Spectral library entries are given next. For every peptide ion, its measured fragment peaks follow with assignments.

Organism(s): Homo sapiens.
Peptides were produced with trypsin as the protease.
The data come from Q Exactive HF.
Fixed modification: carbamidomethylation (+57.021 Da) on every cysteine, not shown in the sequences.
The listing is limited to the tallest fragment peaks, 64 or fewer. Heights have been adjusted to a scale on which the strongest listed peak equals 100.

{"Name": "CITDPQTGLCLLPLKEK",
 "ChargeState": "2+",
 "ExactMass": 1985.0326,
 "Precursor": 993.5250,
 "peak_list": [[110.07,9],[120.08,6],[129.10,28,"y1-H2O"],[133.04,10,"a1"],[136.08,11],[147.11,17,"y1"],[155.12,5],[157.13,5],[173.13,6],[175.12,8],[183.11,6],[185.13,6],[226.12,17,"internal PQ"],[226.16,10],[244.17,69],[246.13,100,"a2"],[258.14,5,"y2-H2O"],[274.12,40,"b2"],[276.16,8,"y2"],[327.17,8,"internal PQT"],[339.24,10,"internal PLK"],[343.24,6],[357.16,8,"b3-H2O"],[357.25,8],[375.17,15,"b3"],[404.25,11,"y3"],[468.29,7],[472.19,11,"b4-H2O"],[486.30,5],[490.20,24,"b4"],[614.39,74,"y5"],[703.86,5],[727.47,13,"y6"],[731.41,6],[739.93,5,"y13-H2O++"],[748.93,44,"y13++"],[770.39,6],[776.36,9],[840.57,6,"y7"],[856.97,5,"y15++"],[872.47,9],[883.47,11],[904.42,6],[939.43,7],[984.52,5,"prec-H2O++"],[985.01,5,"prec-NH3++"],[985.56,7],[986.47,7,"b9"],[1000.59,15,"y8"],[1033.45,7],[1054.45,6],[1098.51,11],[1099.52,13],[1146.52,5],[1170.70,26,"y10"],[1171.72,6],[1271.75,24,"y11"],[1298.58,26],[1372.66,5,"b12"],[1398.70,6],[1496.86,73,"y13"],[1611.90,11,"y14"],[1712.94,17,"y15"],[1713.90,8]]}
Certainty: 99%